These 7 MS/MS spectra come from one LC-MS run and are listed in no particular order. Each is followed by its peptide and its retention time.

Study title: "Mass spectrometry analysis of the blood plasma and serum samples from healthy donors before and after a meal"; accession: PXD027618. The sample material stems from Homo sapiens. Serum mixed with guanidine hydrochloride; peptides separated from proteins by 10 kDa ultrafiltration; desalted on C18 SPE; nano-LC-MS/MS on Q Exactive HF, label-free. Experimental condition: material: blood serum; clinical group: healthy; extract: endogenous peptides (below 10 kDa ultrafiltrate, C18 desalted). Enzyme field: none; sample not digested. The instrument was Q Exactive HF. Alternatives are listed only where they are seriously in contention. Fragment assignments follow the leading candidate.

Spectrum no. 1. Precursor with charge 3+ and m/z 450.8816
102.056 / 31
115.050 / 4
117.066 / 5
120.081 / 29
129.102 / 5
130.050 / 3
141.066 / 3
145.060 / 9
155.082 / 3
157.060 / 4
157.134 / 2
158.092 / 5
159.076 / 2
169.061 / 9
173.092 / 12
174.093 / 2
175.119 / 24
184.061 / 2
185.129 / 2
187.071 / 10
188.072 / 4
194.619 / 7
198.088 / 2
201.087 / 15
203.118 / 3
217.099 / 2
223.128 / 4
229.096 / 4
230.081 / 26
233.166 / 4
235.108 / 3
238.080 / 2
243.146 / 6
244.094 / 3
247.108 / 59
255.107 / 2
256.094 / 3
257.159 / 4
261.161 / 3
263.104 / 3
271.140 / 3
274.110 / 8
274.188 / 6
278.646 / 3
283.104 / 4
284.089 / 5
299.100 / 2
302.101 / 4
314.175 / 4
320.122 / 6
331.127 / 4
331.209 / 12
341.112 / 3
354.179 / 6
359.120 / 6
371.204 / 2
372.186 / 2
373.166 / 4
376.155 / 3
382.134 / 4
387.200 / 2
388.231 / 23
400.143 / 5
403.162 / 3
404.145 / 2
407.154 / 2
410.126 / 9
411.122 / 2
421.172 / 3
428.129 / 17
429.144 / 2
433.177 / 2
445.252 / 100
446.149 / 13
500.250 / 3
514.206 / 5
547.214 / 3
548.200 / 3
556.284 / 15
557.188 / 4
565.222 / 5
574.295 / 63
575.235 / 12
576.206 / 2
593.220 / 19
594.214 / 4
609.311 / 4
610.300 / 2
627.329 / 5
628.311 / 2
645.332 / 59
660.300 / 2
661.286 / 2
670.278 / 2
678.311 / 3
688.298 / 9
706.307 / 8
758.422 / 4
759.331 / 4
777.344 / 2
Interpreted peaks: y5+ = 445.252; y6+ = 574.295; y7+ = 645.332; E immonium = 102.056; F immonium = 120.081; y1+ = 175.119; y4+ = 388.231; b6+ = 593.220; internal AE = 201.087; y6-H2O+ = 556.284; b5+ = 446.149; internal AE-CO = 173.092; y3+ = 331.209; internal GE = 187.071; b2+ = 145.060; internal GE-H2O = 169.061; b7-H2O+ = 688.298; b7+ = 706.307; y4++ = 194.619; internal GEGD = 359.120; internal GDF = 320.122; y2+ = 274.188; a2+ = 117.066; y1-NH3+ = 158.092; a6+ = 565.222; internal EGD-H2O = 284.089; internal GG = 115.050; internal EGD = 302.101; internal FL-CO = 233.166; y8+ = 758.422; y5++ = 223.128; y2-NH3+ = 257.159; b4+ = 331.127; b8-H2O+ = 759.331; internal DF-CO = 235.108; internal GGGV = 271.140; internal FL = 261.161; a7+ = 678.311; internal DF = 263.104; b3-H2O+ = 256.094; y6-H2O++ = 278.646; internal GEG = 244.094; y7-NH3+ = 628.311; internal LA = 185.129; internal GE-CO = 159.076; y4-NH3+ = 371.204; internal LA-CO = 157.134; b8+ = 777.344; internal AE-CO iso1 = 174.093
First choice: SGEGDFLAEGGGVR
Match probability: 0.99
RT (min): 27.8

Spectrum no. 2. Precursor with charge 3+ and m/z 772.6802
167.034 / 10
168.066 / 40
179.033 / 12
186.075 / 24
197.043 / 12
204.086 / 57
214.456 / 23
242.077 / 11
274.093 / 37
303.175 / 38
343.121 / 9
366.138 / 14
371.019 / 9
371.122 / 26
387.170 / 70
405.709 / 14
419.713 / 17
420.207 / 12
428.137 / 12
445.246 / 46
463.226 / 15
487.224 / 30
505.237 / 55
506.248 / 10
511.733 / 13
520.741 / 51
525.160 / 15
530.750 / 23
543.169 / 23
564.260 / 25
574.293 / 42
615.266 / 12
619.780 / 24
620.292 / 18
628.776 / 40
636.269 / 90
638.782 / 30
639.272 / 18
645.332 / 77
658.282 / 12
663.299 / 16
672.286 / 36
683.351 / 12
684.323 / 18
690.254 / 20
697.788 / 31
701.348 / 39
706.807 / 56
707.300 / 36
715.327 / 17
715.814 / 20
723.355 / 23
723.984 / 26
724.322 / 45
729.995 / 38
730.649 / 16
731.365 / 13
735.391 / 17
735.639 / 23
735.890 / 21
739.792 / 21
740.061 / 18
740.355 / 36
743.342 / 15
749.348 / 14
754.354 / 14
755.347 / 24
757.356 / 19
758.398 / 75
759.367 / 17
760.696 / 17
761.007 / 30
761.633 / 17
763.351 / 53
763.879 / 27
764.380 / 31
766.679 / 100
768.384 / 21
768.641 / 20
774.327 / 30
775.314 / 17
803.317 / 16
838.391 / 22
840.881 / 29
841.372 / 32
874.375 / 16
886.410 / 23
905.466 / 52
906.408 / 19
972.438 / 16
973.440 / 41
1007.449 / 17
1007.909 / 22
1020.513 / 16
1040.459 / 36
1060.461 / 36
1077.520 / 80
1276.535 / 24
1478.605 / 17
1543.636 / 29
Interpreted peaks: precursor-H2O+++ = 766.679; y5+ = 636.269; y6++ = 387.170; b13-H2O++ = 706.807; y4+ = 505.237; b14-H2O++ = 763.351; b9++ = 520.741; y8+ = 973.440; b11++ = 628.776; b6+ = 701.348; y2+ = 303.175; b9+ = 1040.459; b13-NH3++ = 707.300; b12++ = 672.286; y11++ = 638.782; b4+ = 487.224; b15++ = 840.881; b10++ = 564.260; y11+ = 1276.535; b11-H2O++ = 619.780; y9++ = 530.750; y7+ = 886.410; b13++ = 715.814; b16++ = 906.408; b6-NH3+ = 684.323; y13+ = 1478.605; b18++ = 1007.449; b7++ = 419.713; b12-H2O++ = 663.299; b8++ = 463.226; b9-H2O++ = 511.733; b6-H2O+ = 683.351
First choice: SQRDLTHSDSESSLHMSDRQ
Match probability: 0.99
RT (min): 19.2

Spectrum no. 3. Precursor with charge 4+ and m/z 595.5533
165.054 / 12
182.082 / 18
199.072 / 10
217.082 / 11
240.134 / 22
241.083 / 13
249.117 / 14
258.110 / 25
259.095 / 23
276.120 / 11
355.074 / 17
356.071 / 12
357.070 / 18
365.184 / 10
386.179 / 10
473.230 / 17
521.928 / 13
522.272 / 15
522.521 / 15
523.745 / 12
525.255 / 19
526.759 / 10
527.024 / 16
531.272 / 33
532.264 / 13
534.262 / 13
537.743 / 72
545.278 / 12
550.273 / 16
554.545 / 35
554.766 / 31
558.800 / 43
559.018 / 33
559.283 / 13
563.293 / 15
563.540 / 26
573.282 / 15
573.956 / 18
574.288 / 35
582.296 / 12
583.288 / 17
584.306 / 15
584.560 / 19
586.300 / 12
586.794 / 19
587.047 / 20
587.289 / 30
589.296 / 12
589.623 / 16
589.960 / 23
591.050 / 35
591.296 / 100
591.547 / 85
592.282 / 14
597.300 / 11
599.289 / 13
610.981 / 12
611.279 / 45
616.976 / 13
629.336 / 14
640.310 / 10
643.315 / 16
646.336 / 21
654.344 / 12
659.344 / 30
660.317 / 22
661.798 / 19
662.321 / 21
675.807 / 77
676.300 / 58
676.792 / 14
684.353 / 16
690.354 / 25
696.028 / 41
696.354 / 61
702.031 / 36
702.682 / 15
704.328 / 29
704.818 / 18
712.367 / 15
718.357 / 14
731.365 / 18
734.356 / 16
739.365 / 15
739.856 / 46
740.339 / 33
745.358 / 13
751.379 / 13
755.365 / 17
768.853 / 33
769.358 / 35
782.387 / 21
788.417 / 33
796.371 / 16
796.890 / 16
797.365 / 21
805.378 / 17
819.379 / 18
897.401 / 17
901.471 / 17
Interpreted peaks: precursor-NH3++++ = 591.296; precursor-NH3++++ iso1 = 591.547; b11++ = 675.807; b9++ = 537.743; b12++ = 739.856; b10++ = 611.279; b17+++ = 702.031; b14+++ iso1 = 574.288; precursor-H2O++++ = 591.050; y6+ = 788.417; b13+++ = 531.272; b16+++ = 659.344; y2-H2O+ = 258.110; y2-NH3+ = 259.095; b14+++ = 573.956; b8++ = 473.230; b5-NH3+ = 583.288; y5-NH3+ = 643.315; y4+ = 532.264; y12+++ = 521.928; y2+ = 276.120; b6++ = 365.184
First choice: RRGETESEEFEKLKQKQQE
Match probability: 0.99
RT (min): 19.8

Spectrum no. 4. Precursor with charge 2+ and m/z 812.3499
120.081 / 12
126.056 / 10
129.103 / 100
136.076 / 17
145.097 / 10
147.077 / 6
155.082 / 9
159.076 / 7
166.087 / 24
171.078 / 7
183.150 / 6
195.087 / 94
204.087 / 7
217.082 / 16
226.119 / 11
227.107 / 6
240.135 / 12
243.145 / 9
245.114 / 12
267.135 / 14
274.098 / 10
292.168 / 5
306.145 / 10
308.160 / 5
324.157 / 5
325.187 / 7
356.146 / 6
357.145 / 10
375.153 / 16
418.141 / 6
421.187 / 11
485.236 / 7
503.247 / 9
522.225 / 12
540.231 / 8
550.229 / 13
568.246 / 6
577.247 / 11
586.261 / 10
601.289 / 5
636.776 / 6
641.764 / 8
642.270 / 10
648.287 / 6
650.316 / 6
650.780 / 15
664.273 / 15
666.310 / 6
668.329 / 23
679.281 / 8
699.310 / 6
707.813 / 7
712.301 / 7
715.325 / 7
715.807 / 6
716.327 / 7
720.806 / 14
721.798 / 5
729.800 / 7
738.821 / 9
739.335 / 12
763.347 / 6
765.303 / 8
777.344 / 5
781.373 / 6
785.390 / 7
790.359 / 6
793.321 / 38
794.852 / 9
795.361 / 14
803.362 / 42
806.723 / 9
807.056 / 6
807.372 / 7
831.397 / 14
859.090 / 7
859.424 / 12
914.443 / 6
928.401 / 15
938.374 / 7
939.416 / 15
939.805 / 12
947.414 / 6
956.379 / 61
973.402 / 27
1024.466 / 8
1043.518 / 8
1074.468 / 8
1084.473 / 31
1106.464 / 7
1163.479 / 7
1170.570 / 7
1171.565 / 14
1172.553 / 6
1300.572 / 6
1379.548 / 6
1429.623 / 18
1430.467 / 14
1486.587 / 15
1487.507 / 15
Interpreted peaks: b2+ = 195.087; b8+ = 956.379; b7+ = 793.321; b9+ = 1084.473; y1+ = 166.087; y6+ = 668.329; y12+ = 1429.623; Y immonium = 136.076; internal SEGT = 375.153; internal SE = 217.082; b11++ = 650.780; b6+ = 664.273; y7+ = 831.397; y2+ = 267.135; b13-H2O++ = 720.806; b5+ = 550.229; y5-H2O+ = 522.225; F immonium = 120.081; b10-H2O++ = 577.247; b4+ = 421.187; y3-H2O+ = 306.145; b11-NH3++ = 642.270; b10++ = 586.261; internal GP = 155.082; b12++ = 679.281; y5+ = 540.231; y9+ = 1074.468; b11-H2O++ = 641.764; b13++ = 729.800; b8-H2O+ = 938.374; internal GT = 159.076; internal PEE = 356.146; y6-H2O+ = 650.316; y3+ = 324.157; internal YK = 292.168
First choice: HGPEENEYKSEGTF
Match probability: 0.99
RT (min): 20.3

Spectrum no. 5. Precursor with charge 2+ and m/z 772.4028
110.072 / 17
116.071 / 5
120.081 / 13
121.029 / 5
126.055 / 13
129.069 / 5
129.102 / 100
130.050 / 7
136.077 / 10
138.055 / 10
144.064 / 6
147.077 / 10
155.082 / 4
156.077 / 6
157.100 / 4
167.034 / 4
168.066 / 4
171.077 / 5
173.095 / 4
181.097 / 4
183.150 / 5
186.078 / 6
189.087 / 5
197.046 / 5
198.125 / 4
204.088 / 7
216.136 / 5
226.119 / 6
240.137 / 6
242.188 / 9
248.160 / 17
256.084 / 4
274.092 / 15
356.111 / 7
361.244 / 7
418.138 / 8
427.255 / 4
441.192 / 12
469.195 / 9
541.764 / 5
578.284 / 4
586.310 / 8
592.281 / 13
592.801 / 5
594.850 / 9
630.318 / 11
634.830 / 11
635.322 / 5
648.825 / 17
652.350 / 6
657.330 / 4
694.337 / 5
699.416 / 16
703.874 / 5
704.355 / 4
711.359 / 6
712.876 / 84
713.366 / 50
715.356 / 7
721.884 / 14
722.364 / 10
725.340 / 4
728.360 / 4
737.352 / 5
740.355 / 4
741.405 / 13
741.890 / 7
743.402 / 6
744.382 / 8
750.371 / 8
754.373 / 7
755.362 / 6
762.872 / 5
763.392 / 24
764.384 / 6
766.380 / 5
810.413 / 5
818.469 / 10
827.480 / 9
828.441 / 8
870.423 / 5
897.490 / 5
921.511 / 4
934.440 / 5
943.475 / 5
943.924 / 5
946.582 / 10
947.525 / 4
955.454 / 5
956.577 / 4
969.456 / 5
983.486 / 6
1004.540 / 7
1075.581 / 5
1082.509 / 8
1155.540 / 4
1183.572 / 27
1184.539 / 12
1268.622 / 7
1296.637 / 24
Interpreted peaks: b12++ = 712.876; b10+ = 1183.572; precursor-H2O++ = 763.392; b11+ = 1296.637; b11++ = 648.825; y2+ = 248.160; y6-H2O+ = 699.416; b10++ = 592.281; y8+ = 946.582; y7+ = 818.469; b4+ = 469.195; y10++ = 594.850; y3+ = 361.244; b3+ = 356.111; b8+ = 983.486; b12-H2O++ = 703.874; b12-NH3++ = 704.355
First choice: [-17.0265]-QEDLEKTRAELKT
Match probability: 0.99
RT (min): 24.3

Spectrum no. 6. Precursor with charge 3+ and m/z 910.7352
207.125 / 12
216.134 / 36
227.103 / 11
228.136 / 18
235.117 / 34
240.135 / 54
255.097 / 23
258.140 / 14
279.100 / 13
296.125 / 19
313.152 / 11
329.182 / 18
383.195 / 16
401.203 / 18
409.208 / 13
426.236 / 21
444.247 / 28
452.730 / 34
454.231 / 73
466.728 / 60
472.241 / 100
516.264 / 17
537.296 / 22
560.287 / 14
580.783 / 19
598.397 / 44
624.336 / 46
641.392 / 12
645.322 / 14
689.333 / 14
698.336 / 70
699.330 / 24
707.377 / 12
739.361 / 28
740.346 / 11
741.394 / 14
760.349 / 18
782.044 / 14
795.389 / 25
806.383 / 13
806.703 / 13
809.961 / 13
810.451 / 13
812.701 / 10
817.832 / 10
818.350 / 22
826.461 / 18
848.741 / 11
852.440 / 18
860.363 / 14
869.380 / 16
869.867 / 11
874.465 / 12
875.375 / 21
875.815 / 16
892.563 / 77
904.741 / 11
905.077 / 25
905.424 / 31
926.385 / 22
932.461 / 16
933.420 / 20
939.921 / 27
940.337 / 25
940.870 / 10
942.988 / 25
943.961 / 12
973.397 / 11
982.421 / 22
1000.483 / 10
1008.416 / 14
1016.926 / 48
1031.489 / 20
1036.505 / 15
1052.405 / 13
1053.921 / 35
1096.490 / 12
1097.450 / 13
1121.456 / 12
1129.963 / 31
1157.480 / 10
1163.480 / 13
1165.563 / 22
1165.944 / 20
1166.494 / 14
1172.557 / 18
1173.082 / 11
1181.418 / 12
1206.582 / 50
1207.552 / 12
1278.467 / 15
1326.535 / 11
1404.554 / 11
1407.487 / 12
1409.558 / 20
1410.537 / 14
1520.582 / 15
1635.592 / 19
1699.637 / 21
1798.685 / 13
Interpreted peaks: b4+ = 472.241; b4-H2O+ = 454.231; b6+ = 698.336; b8++ = 466.728; y17++ = 1016.926; y5+ = 624.336; b18++ = 1053.921; a4+ = 444.247; y6+ = 739.361; b7+ = 795.389; precursor-H2O+++ iso1 = 905.077; b2-H2O+ = 255.097; y4+ = 537.296; internal EKAP = 426.236; b10++ = 580.783; y2+ = 296.125; b3+ = 401.203; y7+ = 852.440; internal EKA = 329.182; b9++ = 516.264; b3-H2O+ = 383.195; b8+ = 932.461; y17-NH3++ = 1008.416; y3+ = 409.208; y2-NH3+ = 279.100; b19++ = 1097.450; y19-NH3++ = 1121.456; precursor-H2O+++ = 904.741; b14++ = 817.832
First choice: [+42.0106]-TEKAPEPHVEEDDDDELDSKLNY
Match probability: 0.99
RT (min): 33.3

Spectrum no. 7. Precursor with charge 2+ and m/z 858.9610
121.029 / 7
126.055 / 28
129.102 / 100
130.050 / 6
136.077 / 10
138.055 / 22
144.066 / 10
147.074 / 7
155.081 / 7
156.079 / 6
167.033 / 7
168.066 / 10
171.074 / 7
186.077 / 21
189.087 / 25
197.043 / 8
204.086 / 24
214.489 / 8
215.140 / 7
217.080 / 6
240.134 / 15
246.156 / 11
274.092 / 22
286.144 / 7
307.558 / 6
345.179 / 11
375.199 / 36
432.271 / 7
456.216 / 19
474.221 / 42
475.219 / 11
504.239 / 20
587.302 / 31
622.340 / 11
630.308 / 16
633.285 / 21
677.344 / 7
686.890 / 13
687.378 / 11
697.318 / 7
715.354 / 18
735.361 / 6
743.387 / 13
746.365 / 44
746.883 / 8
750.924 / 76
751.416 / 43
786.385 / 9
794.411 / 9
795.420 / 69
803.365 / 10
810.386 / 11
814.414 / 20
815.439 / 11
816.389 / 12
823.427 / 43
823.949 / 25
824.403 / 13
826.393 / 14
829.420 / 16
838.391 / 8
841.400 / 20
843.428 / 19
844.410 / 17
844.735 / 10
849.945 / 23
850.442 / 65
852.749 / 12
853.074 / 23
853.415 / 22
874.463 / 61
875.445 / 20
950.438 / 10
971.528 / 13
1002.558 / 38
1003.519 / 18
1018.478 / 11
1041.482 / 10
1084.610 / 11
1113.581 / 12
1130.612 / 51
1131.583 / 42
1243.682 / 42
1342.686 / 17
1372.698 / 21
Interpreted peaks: y12++ = 750.924; precursor-NH3++ = 850.442; y7+ = 874.463; y9+ = 1130.612; y6+ = 746.365; b4+ = 474.221; y10+ = 1243.682; y8+ = 1002.558; y3+ = 375.199; b5+ = 587.302; a2+ = 189.087; precursor-H2O++ = 849.945; y5+ = 633.285; y4+ = 504.239; b4-H2O+ = 456.216; b6+ = 715.354; y9-NH3+ = 1113.581; y13++ = 815.439; b3+ = 345.179; y2+ = 246.156; b2+ = 217.080
First choice: SEKEIQKKIEEERA
Match probability: 0.99
RT (min): 19.9